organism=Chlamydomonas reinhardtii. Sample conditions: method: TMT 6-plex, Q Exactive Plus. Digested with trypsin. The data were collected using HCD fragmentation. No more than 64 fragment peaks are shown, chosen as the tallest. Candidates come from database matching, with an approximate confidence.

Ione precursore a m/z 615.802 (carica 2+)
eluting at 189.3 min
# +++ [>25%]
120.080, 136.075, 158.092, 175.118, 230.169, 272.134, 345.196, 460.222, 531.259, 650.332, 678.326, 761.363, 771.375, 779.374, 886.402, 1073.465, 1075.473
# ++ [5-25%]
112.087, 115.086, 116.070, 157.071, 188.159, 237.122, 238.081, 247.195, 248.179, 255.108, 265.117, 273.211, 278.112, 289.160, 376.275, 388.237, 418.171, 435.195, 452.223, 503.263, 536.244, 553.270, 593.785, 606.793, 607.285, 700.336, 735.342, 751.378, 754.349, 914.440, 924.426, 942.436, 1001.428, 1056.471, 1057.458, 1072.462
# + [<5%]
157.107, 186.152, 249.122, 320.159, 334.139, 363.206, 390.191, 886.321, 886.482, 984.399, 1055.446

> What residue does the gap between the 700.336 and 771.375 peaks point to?
Gap: 71.039 | Match: alanine (A) | Residue mass: 71.037

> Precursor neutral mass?
Applying (m/z − 1.00728) × 2 yields 1229.589 Da.

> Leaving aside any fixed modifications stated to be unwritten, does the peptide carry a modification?
Yes, the peptide is modified: a TMT 6/10/11-plex tag on the N-terminus.

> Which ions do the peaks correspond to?
175.118 → y1 +R
289.160 → y2 +N
452.223 → y3 +Y
553.270 → y4 +T
700.336 → y5 +F
771.375 → y6 +A
886.402 → y7 +D
345.196 → b1 +[TMT6plex]-D
460.222 → b2 +D
531.259 → b3 +A
678.326 → b4 +F
779.374 → b5 +T
942.436 → b6 +Y
1056.471 → b7 +N
157.107 → y1-H2O
158.092 → y1-NH3
272.134 → y2-NH3
435.195 → y3-NH3
536.244 → y4-NH3
754.349 → y6-NH3
761.363 → b5-H2O
924.426 → b6-H2O
503.263 → a3
650.332 → a4
751.378 → a5
914.440 → a6
606.793 → prec-H2O²⁺
607.285 → prec-NH3²⁺
237.122 → TY-CO internal
249.122 → FT internal
265.117 → TY internal
278.112 → YN internal
320.159 → AFT internal
334.139 → DAF internal
112.087 → Imm-R-NH3
120.080 → Imm-F
136.075 → Imm-Y
230.169 → cleaved tag

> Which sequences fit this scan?
1. [TMT6plex]-DDAFTYNR | 99%

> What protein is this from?
Uncharacterized protein (CHLRE_02g144450v5, A8J0T8), residues 21 to 28.

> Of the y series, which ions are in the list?
y1, y2, y3, y4, y5, y6 and y7.

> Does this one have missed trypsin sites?
No, none.